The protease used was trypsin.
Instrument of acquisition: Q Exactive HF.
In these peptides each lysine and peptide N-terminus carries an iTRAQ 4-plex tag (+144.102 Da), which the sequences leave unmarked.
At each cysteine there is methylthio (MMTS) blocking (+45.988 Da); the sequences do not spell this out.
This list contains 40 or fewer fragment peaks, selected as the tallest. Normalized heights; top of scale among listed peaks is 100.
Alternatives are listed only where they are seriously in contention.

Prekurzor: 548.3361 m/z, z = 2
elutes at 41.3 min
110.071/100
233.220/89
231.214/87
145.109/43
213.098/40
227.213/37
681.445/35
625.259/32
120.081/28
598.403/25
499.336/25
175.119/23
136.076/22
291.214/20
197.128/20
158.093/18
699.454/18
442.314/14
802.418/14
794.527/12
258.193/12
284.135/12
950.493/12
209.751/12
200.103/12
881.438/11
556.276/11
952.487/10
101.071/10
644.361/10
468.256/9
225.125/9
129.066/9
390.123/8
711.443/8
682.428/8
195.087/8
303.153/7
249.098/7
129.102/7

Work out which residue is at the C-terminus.
Glycine, symbol G.

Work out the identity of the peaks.
  213.098 y2
  284.135 y3
  258.193 b1
  442.314 b3
  499.336 b4
  598.403 b5
  699.454 b6
  195.087 y2-H2O
  681.445 b6-H2O
  794.527 b7-H2O
  110.071 imm. H
  145.109 whole tag

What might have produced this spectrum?
1. LLAGVTIAHG (0.99)

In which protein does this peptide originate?
Histone H2A.1 (H2A-9, P02275, Triticum aestivum), residues 94 to 103 (shared; other genes: 114).

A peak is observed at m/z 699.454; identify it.
The ion at m/z 699.454 is b6, corresponding to the first 6 residues (LLAGVT), charge 1+.

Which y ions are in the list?
y2 and y3.

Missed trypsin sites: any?
No missed cleavages.